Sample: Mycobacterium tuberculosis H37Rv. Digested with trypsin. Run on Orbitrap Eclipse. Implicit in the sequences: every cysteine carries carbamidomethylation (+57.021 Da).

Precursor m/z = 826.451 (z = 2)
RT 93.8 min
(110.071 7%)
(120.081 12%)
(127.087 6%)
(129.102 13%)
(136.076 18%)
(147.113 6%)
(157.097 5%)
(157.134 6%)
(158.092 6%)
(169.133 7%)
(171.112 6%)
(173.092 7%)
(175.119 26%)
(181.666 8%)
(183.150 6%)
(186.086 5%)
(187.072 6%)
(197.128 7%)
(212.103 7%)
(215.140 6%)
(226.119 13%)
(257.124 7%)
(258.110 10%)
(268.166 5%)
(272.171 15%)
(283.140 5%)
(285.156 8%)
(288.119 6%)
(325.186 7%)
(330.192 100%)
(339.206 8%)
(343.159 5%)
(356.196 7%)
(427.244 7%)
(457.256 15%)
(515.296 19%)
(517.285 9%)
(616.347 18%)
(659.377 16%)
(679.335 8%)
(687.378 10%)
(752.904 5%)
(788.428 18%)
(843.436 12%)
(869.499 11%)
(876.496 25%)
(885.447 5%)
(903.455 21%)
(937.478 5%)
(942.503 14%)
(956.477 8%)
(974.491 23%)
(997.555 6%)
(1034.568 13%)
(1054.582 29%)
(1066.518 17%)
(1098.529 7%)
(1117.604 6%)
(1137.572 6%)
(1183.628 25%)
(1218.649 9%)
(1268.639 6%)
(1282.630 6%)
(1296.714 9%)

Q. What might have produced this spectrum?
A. VGQALEGGAGPVVGVWR
Chance of being right: 99%
Alternatives: none

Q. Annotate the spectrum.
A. {"175.119": "y1", "517.285": "y4", "616.347": "y5", "869.499": "y8", "997.555": "y10", "1054.582": "y11", "1183.628": "y12", "1296.714": "y13", "157.097": "b2", "285.156": "b3", "356.196": "b4", "937.478": "b11", "158.092": "y1-NH3", "1117.604": "b13-H2O", "129.102": "a2", "186.086": "int. GGA", "226.119": "int. AGP", "257.124": "int. GQA", "283.140": "int. GAGP", "325.186": "int. AGPV"}
Probable second peptide in the scan: APVAAGVYNVYTGELADTATPTAAR [z=3] - b3 268.166, b4 339.206, y5 515.296, y7 687.378, y8 788.428, b9 843.436, y9 903.455, b10 942.503, y10 974.491